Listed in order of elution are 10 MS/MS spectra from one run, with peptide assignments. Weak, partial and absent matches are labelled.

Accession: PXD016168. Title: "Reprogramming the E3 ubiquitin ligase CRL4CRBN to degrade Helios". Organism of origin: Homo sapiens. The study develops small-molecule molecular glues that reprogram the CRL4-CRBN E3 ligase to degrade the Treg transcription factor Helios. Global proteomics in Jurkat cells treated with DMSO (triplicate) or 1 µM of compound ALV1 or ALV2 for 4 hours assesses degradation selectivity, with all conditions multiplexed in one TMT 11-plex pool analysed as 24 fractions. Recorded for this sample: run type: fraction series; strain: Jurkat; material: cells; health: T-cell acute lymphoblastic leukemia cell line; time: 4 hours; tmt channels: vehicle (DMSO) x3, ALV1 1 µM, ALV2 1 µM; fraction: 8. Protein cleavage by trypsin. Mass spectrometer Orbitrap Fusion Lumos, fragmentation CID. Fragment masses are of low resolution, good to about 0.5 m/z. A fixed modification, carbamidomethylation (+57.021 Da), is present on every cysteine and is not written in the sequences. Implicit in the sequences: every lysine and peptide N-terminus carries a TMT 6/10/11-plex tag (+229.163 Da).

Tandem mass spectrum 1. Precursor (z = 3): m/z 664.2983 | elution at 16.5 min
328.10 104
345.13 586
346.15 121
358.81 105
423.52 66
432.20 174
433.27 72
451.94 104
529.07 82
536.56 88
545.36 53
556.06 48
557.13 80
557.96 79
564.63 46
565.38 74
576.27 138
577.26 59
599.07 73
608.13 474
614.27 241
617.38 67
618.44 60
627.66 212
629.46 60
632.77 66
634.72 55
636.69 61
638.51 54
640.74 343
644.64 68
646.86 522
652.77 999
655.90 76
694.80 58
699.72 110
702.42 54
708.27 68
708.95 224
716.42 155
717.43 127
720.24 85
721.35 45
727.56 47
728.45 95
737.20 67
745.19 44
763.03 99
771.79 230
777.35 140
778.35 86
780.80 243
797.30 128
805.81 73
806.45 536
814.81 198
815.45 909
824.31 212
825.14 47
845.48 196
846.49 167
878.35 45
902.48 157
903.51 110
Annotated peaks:
345.13	y3
608.13	b11++
845.48	b6
432.20	y4
902.48	b7
716.42	b5
777.35	y9
576.27	y6
903.51	b7 isotope
328.10	y3-NH3
778.35	y9 isotope
720.24	y8
617.38	b4
577.26	y6 isotope
878.35	y10
721.35	y8 isotope
Interpretation: SDQGVEGPGGTGGSGSSPND
ID confidence: secure, 99%
Alternatives: n/a
PTMs: only the fixed ones
Formula: C75[13C]4H124N23[15N]O36
Monoisotopic mass: 1989.8715 Da
Share of listed intensity explained: 26%
Backbone bonds with an ion: 10 of 19
Protein: Retinoic acid receptor RXR-beta (RXRB, P28702)
Measured neutral mass: 1989.873 Da
Order taken from the database: S1-G4, P8-G10, G13-S14, G15-S16, P18-D20

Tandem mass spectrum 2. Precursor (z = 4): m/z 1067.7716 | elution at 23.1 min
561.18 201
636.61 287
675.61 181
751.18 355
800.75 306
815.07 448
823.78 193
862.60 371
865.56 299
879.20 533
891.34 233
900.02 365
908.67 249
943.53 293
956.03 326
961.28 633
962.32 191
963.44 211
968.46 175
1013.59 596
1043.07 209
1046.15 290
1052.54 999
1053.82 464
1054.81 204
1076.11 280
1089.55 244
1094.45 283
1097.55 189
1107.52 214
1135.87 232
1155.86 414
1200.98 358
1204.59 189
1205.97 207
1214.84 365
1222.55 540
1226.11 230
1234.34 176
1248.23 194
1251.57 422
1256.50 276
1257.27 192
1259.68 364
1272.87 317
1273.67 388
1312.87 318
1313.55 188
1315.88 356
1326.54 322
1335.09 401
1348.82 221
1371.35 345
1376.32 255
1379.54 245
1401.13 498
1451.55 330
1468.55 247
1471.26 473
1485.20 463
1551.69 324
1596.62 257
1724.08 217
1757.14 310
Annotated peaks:
961.28	y9 or y28+++
1013.59	b16++
1222.55	b20++
879.20	b13++
1401.13	b24++
1485.20	b26++
815.07	b12++
1155.86	y33+++
862.60	y17++
751.18	b11++
1272.87	b21++ or b9
943.53	y9-H2O
1256.50	y25++
1468.55	y14
891.34	b6
1135.87	b30+++
1724.08	y17 or y33-H2O++
1107.52	b18++
963.44	b15++
968.46	y19-H2O++
Interpretation: TQSEESRPQS(+27.99)LQQPATSTTETPASPAHTTPQTQSTSGR
ID confidence: outside chance, 30%
Alternatives: TQSEES(+27.99)RPQSLQQPATSTTETPASPAHTTPQTQSTSGR (outside chance, 5%)
Measured neutral mass: 4267.057 Da

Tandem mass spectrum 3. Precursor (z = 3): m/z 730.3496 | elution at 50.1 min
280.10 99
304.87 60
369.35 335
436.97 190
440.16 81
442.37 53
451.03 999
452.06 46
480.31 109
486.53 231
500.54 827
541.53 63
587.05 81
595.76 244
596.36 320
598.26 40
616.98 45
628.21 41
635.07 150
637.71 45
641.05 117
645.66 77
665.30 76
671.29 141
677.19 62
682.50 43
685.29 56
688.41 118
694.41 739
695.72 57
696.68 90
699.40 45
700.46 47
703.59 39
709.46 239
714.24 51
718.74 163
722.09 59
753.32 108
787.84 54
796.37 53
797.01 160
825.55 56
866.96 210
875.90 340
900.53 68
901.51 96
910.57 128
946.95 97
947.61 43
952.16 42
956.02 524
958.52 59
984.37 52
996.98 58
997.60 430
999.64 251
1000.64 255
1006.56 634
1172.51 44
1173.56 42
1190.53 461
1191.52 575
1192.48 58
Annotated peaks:
451.03	b5++
500.54	b6++
1006.56	y9
1190.53	y11
875.90	b14++
369.35	b4++
999.64	b6
595.76	y11++
709.46	a4
671.29	b16+++
480.31	b2
753.32	b11++
280.10	y2
946.95	b15-H2O++ or b15-NH3++
696.68	b10++
440.16	y3
587.05	y11-H2O++
645.66	y12++
900.53	b5
304.87	b3++
685.29	y6
1172.51	y11-H2O
598.26	y5
Interpretation: LHQEYVPSAHLSGTCTC
ID confidence: secure, 99%
Alternatives: n/a
PTMs: only the fixed ones
Formula: C90[13C]4H146N25[15N]O30S2
Monoisotopic mass: 2188.0244 Da
Share of listed intensity explained: 49%
Backbone bonds with an ion: 12 of 16
Protein: WD repeat-containing protein 43 (WDR43, Q15061)
Measured neutral mass: 2188.027 Da
Order taken from the database: L1-H2, P7-S8, A9-H10, G13-T14

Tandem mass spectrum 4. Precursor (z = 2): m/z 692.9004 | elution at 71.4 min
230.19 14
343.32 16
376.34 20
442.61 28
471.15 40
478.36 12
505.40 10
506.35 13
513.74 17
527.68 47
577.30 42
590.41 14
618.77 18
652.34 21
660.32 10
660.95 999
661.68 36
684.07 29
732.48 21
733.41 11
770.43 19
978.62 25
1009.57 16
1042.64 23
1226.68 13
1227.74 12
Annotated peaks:
684.07	prec-H2O++
1042.64	y6
732.48	y4
376.34	y1
343.32	b1
1009.57	b6
506.35	b2
478.36	a2
733.41	y4 isotope
505.40	y2
Interpretation: IYM(+15.99)NLEK
ID confidence: probable, 85%
Alternatives: n/a
PTMs: oxidation on M3
Formula: C57[13C]8H107N11[15N]2O17S
Monoisotopic mass: 1383.7838 Da
Share of listed intensity explained: 11%
Backbone bonds with an ion: 5 of 6
Protein: 26S proteasome non-ATPase regulatory subunit 1 (PSMD1, Q99460)
Measured neutral mass: 1383.786 Da
Order taken from the database: N4-L5

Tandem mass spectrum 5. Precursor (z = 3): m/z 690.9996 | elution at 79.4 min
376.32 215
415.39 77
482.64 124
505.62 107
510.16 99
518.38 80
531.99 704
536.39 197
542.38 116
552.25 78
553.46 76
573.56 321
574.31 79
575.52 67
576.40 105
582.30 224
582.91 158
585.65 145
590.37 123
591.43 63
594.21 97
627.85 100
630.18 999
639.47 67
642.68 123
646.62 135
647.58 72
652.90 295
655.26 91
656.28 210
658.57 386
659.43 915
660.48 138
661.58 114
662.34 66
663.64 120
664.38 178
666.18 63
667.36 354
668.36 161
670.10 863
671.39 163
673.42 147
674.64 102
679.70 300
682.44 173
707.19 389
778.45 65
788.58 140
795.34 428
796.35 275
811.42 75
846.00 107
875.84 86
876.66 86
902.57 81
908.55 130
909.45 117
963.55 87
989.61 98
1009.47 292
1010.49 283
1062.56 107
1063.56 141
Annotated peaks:
630.18	b9-H2O++
531.99	b7++
795.34	y6
667.36	y5
573.56	b8-H2O++
1009.47	y8
796.35	y6 isotope
582.30	b8++
671.39	b4-H2O
668.36	y5 isotope
908.55	y7
590.37	b3
1062.56	b7
505.62	y8++
963.55	b6
552.25	y4
778.45	y6-NH3
591.43	b3 isotope
Interpretation: CLSVCNVTIQDTM(+15.99)ER
ID confidence: probable, 90%
Alternatives: n/a
PTMs: oxidation on M13
Formula: C80[13C]4H144N23[15N]O30S3
Monoisotopic mass: 2069.9747 Da
Share of listed intensity explained: 37%
Backbone bonds with an ion: 7 of 14
Protein: Wings apart-like protein homolog (WAPL, Q7Z5K2)
Measured neutral mass: 2069.977 Da
Order taken from the database: C1-S3, V4-N6, T12-R15

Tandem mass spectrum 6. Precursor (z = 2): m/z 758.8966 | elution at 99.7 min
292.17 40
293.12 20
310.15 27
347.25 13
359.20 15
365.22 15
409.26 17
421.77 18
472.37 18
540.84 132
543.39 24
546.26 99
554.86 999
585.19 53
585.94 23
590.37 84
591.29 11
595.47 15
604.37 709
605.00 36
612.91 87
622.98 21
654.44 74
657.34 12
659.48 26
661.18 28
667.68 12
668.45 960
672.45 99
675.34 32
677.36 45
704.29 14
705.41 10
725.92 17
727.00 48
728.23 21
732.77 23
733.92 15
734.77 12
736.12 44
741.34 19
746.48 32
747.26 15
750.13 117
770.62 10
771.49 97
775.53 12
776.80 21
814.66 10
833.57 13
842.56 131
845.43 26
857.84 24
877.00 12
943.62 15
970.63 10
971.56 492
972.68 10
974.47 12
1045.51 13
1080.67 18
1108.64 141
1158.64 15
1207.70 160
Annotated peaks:
554.86	b8++
668.45	b10++
604.37	b9++
971.56	b7
1207.70	b9
1108.64	b8
842.56	b6
750.13	prec-H2O++
546.26	y4
672.45	b4
771.49	b5
654.44	b4-H2O
292.17	y2-H2O
675.34	y5
746.48	y6
310.15	y2
845.43	y7
543.39	b3
409.26	y3
972.68	b7 isotope
Interpretation: ELAEVAEHVQY
ID confidence: secure, 99%
Alternatives: n/a
PTMs: only the fixed ones
Formula: C65[13C]4H106N15[15N]O22
Monoisotopic mass: 1515.7772 Da
Share of listed intensity explained: 79%
Backbone bonds with an ion: 8 of 10
Protein: Geminin (GMNN, O75496)
Measured neutral mass: 1515.779 Da
Order taken from the database: E1-A3

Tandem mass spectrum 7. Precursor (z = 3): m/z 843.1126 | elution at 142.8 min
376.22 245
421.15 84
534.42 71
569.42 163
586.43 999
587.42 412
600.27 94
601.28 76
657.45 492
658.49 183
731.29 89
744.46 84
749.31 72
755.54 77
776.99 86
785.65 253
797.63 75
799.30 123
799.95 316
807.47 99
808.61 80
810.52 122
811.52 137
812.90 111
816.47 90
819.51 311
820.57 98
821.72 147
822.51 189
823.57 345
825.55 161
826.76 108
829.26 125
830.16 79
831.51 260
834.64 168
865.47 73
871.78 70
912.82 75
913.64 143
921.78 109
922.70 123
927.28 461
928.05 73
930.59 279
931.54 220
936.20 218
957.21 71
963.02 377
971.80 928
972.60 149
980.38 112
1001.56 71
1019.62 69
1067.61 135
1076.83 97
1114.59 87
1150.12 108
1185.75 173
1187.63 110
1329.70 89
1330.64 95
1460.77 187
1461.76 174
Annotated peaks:
586.43	y3
971.80	b15++
657.45	y4
587.42	y3 isotope
823.57	b6-H2O
930.59	y6
376.22	y1
936.20	b14++
1460.77	b11
658.49	y4 isotope
1461.76	b11 isotope
569.42	b3 or y3-NH3
825.55	y5-H2O
913.64	y6-NH3
1067.61	y7
799.30	b12++
980.38	y15++
1076.83	b17++
1329.70	b10
1114.59	b8
534.42	y7++
1001.56	b7
Interpretation: PLEGNTCLSQMHSWAPLK
ID confidence: secure, 99%
Alternatives: n/a
PTMs: only the fixed ones
Formula: C106[13C]8H181N27[15N]2O31S2
Monoisotopic mass: 2526.3129 Da
Share of listed intensity explained: 50%
Backbone bonds with an ion: 9 of 17
Protein: Sorting nexin-29 (SNX29, Q8TEQ0)
Measured neutral mass: 2526.316 Da
Order taken from the database: P1-E3, G4-C7, S9-Q10, S13-W14, P16-L17

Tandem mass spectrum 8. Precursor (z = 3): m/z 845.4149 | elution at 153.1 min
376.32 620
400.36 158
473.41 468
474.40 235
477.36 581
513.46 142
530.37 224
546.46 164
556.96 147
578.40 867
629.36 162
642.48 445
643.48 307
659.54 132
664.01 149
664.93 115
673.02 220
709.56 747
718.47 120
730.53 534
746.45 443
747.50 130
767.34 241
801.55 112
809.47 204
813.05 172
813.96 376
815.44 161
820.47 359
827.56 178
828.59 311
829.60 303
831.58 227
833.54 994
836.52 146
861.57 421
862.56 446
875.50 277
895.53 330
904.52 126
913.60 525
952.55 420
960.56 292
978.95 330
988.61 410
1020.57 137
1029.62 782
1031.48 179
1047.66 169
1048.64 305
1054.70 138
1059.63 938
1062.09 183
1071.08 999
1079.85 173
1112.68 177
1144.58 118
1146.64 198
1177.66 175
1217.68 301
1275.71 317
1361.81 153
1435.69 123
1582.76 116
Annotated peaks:
1071.08	b18-H2O++
1059.63	b8
578.40	y3
1029.62	b17++
709.56	y4
376.32	y1
477.36	y2
913.60	b15++
952.55	y7
988.61	b7
820.47	b13++
895.53	y6
978.95	b16++
1275.71	b10
960.56	a7
875.50	b6
530.37	b8++
1146.64	b9
629.36	b10-H2O++
1020.57	b17-H2O++
904.52	b15-H2O++
1435.69	b11
718.47	b11++
1582.76	b12
Interpretation: PFDSAQLASECFGGEMTTK
ID confidence: secure, 99%
Alternatives: n/a
PTMs: only the fixed ones
Formula: C104[13C]8H174N24[15N]2O36S2
Monoisotopic mass: 2533.2235 Da
Share of listed intensity explained: 50%
Backbone bonds with an ion: 12 of 18
Protein: Ubiquitin carboxyl-terminal hydrolase 34 (USP34, Q70CQ2)
Measured neutral mass: 2533.223 Da
Order taken from the database: P1-Q6, G14-E15

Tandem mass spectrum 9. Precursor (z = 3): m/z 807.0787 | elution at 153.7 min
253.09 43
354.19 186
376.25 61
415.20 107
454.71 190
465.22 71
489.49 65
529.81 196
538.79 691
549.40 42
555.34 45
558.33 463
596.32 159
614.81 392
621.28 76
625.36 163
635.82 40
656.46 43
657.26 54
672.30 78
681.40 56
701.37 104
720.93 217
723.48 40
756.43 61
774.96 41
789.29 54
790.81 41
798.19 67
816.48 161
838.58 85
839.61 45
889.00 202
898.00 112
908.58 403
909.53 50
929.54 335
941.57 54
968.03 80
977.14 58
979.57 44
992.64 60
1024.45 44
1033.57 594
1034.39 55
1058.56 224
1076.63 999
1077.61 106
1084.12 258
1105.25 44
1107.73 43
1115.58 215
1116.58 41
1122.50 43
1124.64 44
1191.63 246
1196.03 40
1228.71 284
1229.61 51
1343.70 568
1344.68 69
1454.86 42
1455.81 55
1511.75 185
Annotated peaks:
1076.63	y11
538.79	y11++
1033.57	b18++
1343.70	b10
558.33	b8++
908.58	y9
614.81	b9++
929.54	b6
1228.71	b9
1084.12	b19++
1191.63	y12
1058.56	b7
720.93	b11++
1115.58	b8
889.00	b15-H2O++
529.81	y11-H2O++ or b7++
454.71	y9++
354.19	y3
1511.75	b12
625.36	y6
816.48	b5
596.32	y12++
898.00	b15++
1077.61	y11 isotope
701.37	b4
968.03	b17-H2O++
1344.68	b10 isotope
756.43	b12++
977.14	b17++
681.40	y14++
941.57	b16++
1229.61	b9 isotope
979.57	y10
253.09	y2
1116.58	b8 isotope
Interpretation: EENVDIEGLDPAPSVSALTPH
ID confidence: secure, 99%
Alternatives: n/a
PTMs: only the fixed ones
Formula: C102[13C]4H168N25[15N]O38
Monoisotopic mass: 2418.2117 Da
Share of listed intensity explained: 84%
Backbone bonds with an ion: 14 of 20
Protein: Vacuolar protein sorting-associated protein 72 homolog (VPS72, Q15906)
Measured neutral mass: 2418.214 Da
Order taken from the database: E1-V4, P13-V15, P20-H21

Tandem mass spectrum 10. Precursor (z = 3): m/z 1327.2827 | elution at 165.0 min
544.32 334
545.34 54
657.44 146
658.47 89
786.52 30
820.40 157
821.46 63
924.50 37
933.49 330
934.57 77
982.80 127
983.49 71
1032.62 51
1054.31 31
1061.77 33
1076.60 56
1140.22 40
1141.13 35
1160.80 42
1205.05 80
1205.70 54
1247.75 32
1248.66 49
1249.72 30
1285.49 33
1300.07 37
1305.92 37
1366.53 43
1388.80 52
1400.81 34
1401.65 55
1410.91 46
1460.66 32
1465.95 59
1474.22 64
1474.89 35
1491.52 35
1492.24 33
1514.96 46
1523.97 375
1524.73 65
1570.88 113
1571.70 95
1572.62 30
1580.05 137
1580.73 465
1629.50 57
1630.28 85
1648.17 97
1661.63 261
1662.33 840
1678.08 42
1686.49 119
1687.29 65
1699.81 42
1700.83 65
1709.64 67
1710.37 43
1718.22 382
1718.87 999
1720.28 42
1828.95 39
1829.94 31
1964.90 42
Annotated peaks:
1718.22	b27++
1523.97	b24++
544.32	y5
933.49	y8
1661.63	b26++
820.40	y7
657.44	y6
1580.05	b25++
982.80	b16++
1570.88	y13
1571.70	y13 isotope
1205.05	b19++
934.57	y8 isotope
1474.22	b23++
821.46	y7 isotope
1032.62	y9
1410.91	y12
1366.53	b21++
1964.90	b16
1160.80	y10
1699.81	y14
1828.95	y15
1247.75	y11
1460.66	b12
1829.94	y15 isotope
Interpretation: Q(+0.98)GM(+15.99)SHGELSSEAYNQVWEECYSQVLYLPGQSR via the M+1 peak
ID confidence: uncertain, 40%
Alternatives: QGM(+15.99)SHGELSSEAYN(+0.98)QVWEECYSQVLYLPGQSR via the M+1 peak (uncertain, 40%); QGM(+15.99)SHGELSSEAYNQ(+0.98)VWEECYSQVLYLPGQSR via the M+1 peak (outside chance, 10%)
Protein: Cell division cycle 5-like protein (CDC5L, Q99459)
Measured neutral mass: 3978.826 Da (M+1 peak)